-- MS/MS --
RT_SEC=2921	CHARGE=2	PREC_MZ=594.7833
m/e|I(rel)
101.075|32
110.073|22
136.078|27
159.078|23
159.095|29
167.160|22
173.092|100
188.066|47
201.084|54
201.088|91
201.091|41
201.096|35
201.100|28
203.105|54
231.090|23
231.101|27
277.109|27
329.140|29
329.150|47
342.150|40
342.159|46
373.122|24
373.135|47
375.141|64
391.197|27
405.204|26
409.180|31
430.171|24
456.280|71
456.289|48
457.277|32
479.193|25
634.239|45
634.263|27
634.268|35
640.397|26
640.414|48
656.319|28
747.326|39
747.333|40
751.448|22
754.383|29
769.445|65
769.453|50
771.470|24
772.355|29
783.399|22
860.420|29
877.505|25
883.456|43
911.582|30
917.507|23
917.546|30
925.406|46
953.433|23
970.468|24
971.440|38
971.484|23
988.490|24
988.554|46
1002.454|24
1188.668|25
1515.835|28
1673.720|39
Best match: AEQLLYEHW
Probability: 99%
Precursor mass error: -7.6 ppm
Share of listed intensity explained: 22%
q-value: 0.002
Species: Homo sapiens
Neutral mass: 1187.552 Da
Order not fixed by the main ion series: A1-E2, Y6-E7, H8-W9
Matched peaks:
110.073: immonium H
136.078: immonium Y
173.092: a2
201.088: b2
329.150: b3
342.159: y2
430.171: internal YEH
634.263: y4
747.333: y5
860.420: y6
970.468: y7-H2O
988.490: y7

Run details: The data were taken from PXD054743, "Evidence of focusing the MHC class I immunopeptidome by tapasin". This one is from Homo sapiens. The study asks whether the peptide-editing chaperone tapasin focuses the MHC class I peptide repertoire toward high-affinity ligands. MHC class I peptides were eluted from 721.220 cells engineered to express tapasin and one of three closely related allomorphs: HLA-B*44:02 (tapasin dependent), HLA-B*44:05 (tapasin independent) or HLA-B*44:05 W147A (tapasin dependent). The peptides of each line were fractionated into pools and analysed by mass spectrometry. Non-denaturing cell lysis, MHC class I immunoaffinity purification with pan-HLA class I antibody W6/32, acid elution of peptides, fractionation into 9 peptide pools per line; DDA on a SCIEX TripleTOF 5600+. Conditions of this sample: strain: LCL 721.220; material: B-lymphoblast cell line; genotype: HLA-B*44:02 with tapasin; extract: MHC class I immunoaffinity purified peptides, acid eluted; fraction: 3. Sample preparation did not include digestion with a protease. Data were collected on TripleTOF 5600.